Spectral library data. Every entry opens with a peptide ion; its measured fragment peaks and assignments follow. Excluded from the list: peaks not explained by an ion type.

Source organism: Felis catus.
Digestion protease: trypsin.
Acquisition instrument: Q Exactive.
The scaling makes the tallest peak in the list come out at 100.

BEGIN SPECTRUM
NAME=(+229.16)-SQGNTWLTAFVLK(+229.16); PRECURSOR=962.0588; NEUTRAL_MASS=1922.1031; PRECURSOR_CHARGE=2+
101.0714   6 <Imm-Q>
120.0807   38 <Imm-F>
159.0913   17 <Imm-W>
230.1696   100 <cleaved tag>
289.2087   9 <a(1)>
317.2013   13 <b(1)>
376.2744   69 <y(1)>
417.2673   7 <a(2)>
445.2595   10 <b(2)>
489.3600   28 <y(2)>
502.2827   3 <b(3)>
588.3309   7 <a(4)>
588.4318   11 <y(3)>
616.3251   16 <b(4)>
689.3732   11 <a(5)>
699.3636   3 <b(5)-H2O>
717.3728   21 <b(5)>
735.4955   13 <y(4)>
806.5325   12 <y(5)>
903.4470   23 <b(6)>
907.5808   18 <y(6)>
953.0538   7 <parent-H2O++>
953.5447   10 <parent-NH3++>
1016.5325   12 <b(7)>
1020.6591   8 <y(7)>
1117.5753   8 <b(8)>
1170.6183   3 <b(9)-H2O>
1171.5906   3 <b(9)-NH3>
1188.6230   8 <b(9)>
1206.7332   6 <y(8)>
1335.6846   11 <b(10)>
1434.7494   6 <b(11)>
END SPECTRUM
ID confidence: firm

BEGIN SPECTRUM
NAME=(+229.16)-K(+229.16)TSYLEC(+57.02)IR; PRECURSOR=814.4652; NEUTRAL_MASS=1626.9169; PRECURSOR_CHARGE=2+
112.0871   6 <Imm-R-NH3>
133.0428   11 <Imm-C(cam)>
136.0757   10 <Imm-Y>
158.0926   9 <y(1)-NH3>
175.1185   64 <y(1)>
230.1696   100 <cleaved tag>
271.1760   3 <y(2)-NH3>
288.2026   11 <y(2)>
431.2072   3 <y(3)-NH3>
448.2328   24 <y(3)>
469.7891   19 <b(4)++>
526.3278   15 <b(5)++>
559.4317   7 <a(1)>
577.2727   4 <y(4)>
587.4261   19 <b(1)>
590.8519   24 <b(6)++>
670.8638   21 <b(7)++>
688.4681   3 <b(2)>
690.3597   2 <y(5)>
727.4081   11 <b(8)++>
805.4683   14 <parent-H2O++>
805.9502   39 <parent-NH3++>
853.4167   3 <y(6)>
910.5715   4 <a(4)>
938.5694   8 <b(4)>
940.4453   8 <y(7)>
1041.5043   17 <y(8)>
1051.6500   9 <b(5)>
1180.6981   12 <b(6)>
1340.7275   3 <b(7)>
1453.7905   14 <b(8)>
END SPECTRUM
ID confidence: firm

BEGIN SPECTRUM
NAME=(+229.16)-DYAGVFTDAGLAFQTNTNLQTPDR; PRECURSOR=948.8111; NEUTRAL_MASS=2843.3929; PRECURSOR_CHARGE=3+
101.0716   7 <Imm-Q>
120.0812   100 <Imm-F>
136.0763   8 <Imm-Y>
143.1182   6 <GL-CO internal>
171.1131   6 <GL internal>
175.1192   44 <y(1)>
212.1029   6 <QT-H2O internal>
213.0872   8 <PD internal>
216.0983   7 <TN internal>
217.0821   9 <TD internal>
230.1142   7 <QT internal>
230.1707   33 <cleaved tag>
231.1142   9 <FT-H2O internal>
242.1505   7 <LQ internal>
244.0936   4 <DAG internal>
249.1237   3 <FT internal>
276.1353   8 <FQ internal>
317.2030   4 <a(1)>
345.1426   3 <TDAG internal>
345.1976   13 <b(1)>
346.1410   12 <FTD-H2O internal>
364.1498   12 <FTD internal>
370.1721   9 <y(3)-NH3>
387.1989   33 <y(3)>
488.2478   24 <y(4)>
508.2535   11 <b(2)>
579.2971   12 <b(3)>
616.3027   10 <y(5)>
636.3209   39 <b(4)>
707.3926   12 <a(5)>
729.3852   7 <y(6)>
735.3882   86 <b(5)>
843.4271   15 <y(7)>
882.4520   25 <b(6)>
944.4674   10 <y(8)>
965.4868   3 <b(7)-H2O>
983.4943   4 <b(7)>
1041.4977   10 <y(9)-NH3>
1058.5298   12 <y(9)>
1098.5303   25 <b(8)>
1141.5581   3 <y(10)-H2O>
1142.5308   9 <y(10)-NH3>
1159.5699   27 <y(10)>
1169.5791   12 <b(9)>
1226.5922   40 <b(10)>
1269.6232   3 <y(11)-H2O>
1270.5996   8 <y(11)-NH3>
1287.6293   17 <y(11)>
1339.6863   11 <b(11)>
1416.6696   3 <y(12)-H2O>
1434.6985   18 <y(12)>
END SPECTRUM
ID confidence: firm